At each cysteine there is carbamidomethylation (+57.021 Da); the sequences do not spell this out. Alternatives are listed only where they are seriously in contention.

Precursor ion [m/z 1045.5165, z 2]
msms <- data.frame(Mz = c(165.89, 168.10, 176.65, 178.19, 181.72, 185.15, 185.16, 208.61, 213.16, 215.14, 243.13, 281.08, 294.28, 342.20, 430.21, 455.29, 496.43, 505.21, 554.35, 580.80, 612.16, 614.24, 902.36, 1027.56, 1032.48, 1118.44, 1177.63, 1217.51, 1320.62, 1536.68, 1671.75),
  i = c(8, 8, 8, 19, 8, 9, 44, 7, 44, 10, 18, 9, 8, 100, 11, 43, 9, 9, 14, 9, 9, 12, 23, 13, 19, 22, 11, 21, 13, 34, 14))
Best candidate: VIEIVTDCKPNGETDISSI
Confidence: high
Other possibilities: none close
Chemical formula: C88H148N22O34S | Calculated monoisotopic mass: 2089.0249 Da | Precursor error: -3.1 ppm | Bonds covered: 7 of 18 | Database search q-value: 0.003 | Protein match: Alpha-catulin (CTNNAL1, Q9UBT7) | Position in protein: 272-290 | Species: Homo sapiens | Termini: one end was not made by the enzyme | Residues the ladder does not order: V1-I2, T6-D7, P10-I19
Peak annotations: 342.20 [b3] | 213.16 [b2] | 185.16 [a2] | 455.29 [b4] | 1536.68 [y14] | 1032.48 [y10] | 243.13 [int. IE] | 554.35 [b5] | 1320.62 [y12] | 614.24 [int. PNGETD] | 215.14 [int. IE-CO] | 580.80 [y11 2+]

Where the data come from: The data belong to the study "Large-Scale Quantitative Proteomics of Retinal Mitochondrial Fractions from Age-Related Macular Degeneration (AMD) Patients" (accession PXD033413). The biological source of the sample is Homo sapiens. The proteins were cleaved with trypsin. Measurements were performed with Orbitrap Fusion Lumos as the instrument.